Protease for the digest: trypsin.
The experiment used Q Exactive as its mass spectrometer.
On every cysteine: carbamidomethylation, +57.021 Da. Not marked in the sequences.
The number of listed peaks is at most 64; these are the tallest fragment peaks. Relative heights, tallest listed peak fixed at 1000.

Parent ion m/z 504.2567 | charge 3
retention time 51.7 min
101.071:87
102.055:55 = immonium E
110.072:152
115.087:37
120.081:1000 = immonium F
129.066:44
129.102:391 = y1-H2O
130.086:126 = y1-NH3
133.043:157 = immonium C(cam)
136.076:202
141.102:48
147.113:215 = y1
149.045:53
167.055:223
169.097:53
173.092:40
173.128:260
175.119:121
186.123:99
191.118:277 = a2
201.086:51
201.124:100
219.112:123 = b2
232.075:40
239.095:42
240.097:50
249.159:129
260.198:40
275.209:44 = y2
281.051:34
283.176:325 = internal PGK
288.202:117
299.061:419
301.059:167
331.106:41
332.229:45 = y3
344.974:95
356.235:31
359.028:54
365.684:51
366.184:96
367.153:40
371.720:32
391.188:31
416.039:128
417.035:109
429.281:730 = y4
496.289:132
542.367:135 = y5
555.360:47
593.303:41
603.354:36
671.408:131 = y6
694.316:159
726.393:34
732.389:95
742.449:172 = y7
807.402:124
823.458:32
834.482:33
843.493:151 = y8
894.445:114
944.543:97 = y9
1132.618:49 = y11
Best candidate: FACSTTTAELPGKK
Conf.: confident, 99%
Formula: C65H107N17O22S; Error: -1.0 ppm; Measured neutral mass: 1509.748 Da; Residues whose order the peaks leave open: F1-A2, S4-T5